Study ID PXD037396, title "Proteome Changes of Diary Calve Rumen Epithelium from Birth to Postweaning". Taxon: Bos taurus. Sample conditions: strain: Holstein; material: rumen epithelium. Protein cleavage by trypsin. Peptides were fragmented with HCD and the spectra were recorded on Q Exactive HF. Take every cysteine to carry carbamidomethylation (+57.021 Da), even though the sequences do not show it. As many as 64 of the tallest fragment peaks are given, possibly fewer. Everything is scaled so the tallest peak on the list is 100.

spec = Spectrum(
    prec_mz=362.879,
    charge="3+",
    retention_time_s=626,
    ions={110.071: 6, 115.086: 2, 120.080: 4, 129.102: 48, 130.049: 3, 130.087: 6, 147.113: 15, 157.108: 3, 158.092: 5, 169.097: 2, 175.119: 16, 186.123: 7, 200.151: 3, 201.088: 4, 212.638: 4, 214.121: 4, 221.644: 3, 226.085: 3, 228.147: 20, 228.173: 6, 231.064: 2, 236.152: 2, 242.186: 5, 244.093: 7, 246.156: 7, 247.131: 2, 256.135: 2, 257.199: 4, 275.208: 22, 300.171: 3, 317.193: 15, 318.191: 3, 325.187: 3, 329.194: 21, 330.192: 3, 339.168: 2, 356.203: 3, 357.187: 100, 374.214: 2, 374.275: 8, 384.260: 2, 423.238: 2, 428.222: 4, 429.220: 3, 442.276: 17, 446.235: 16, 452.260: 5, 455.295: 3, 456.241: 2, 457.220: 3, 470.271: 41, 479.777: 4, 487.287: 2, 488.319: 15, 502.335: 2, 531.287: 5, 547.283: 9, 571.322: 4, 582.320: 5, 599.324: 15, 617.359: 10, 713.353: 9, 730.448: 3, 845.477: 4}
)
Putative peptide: REIAEVNKK
Confidence: 55%
Lower-ranked matches: ERAIDLNKK 5%
More than one sequence is compatible with the scan.
Precursor neutral mass: 1085.615 Da
Fragment assignments for the first candidate: 147.113: y1, 275.208: y2, 488.319: y4, 617.359: y5, 470.271: b4, 129.102: y1-18, 130.087: y1-17, 257.199: y2-18, 236.152: y4-17(2+), 452.260: b4-18, 442.276: a4